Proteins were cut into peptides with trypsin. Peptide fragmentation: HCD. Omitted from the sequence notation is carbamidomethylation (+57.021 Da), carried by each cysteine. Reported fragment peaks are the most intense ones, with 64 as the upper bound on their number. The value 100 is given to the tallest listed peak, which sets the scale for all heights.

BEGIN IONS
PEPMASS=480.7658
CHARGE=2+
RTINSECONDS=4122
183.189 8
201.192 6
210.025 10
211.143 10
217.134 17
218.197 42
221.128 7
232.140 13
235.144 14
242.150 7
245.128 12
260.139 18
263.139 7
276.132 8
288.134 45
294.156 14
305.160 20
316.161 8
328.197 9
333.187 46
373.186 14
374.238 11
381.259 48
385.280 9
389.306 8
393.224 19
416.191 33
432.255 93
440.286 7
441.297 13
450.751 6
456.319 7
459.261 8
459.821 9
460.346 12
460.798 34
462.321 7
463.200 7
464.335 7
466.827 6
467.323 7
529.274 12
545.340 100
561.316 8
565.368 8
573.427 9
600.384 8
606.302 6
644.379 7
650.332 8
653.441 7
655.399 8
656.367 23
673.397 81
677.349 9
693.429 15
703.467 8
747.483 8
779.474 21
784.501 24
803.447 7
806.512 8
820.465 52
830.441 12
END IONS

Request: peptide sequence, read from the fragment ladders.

Charge 2+ and m/z 480.7658 put the neutral mass of the precursor at 959.517 Da.

y series, C-terminal end first, starting from the mass of water plus a proton (19.018):
y2 232.140: +213.122 = a gap that may be G + R, or N + V (this step gives no order)
y3 333.187: +101.047 = T
y4 432.255: +99.068 = V
y5 545.340: +113.085 = L/I
y6 673.397: +128.057 = Q
y7 820.465: +147.068 = F
Interval from the last y ion to the full peptide (MH+): 140.06 = P with the terminal +43.01

Reading from the N-terminal end, the b series starts at a proton (1.007):
b2 288.134: +287.127 = a gap that may be M + R, or T + W (this step gives no order)
b3 416.191: +128.057 = Q
b4 529.274: +113.083 = L/I

Reading, N- to C-terminus: (+43.01)-PFQLVT<213.122> (unresolved stretches are given as masses). Leu and Ile weigh the same, so both are written L.

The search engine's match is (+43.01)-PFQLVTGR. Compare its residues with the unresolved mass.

Gap 213.122 -> GR (213.123)
Its calculated mass is 959.519 Da, and the precursor gives 959.517.

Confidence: firm
Explained peaks: y(2) 232.140, int. QL 242.150, a(2) 260.139, int. FQ 276.132, b(2) 288.134, y(3)-NH3 316.161, y(6)-H2O^2+ 328.197, y(3) 333.187, b(3) 416.191, y(4) 432.255, b(4) 529.274, y(5) 545.340, y(6)-NH3 656.367, y(6) 673.397, y(7) 820.465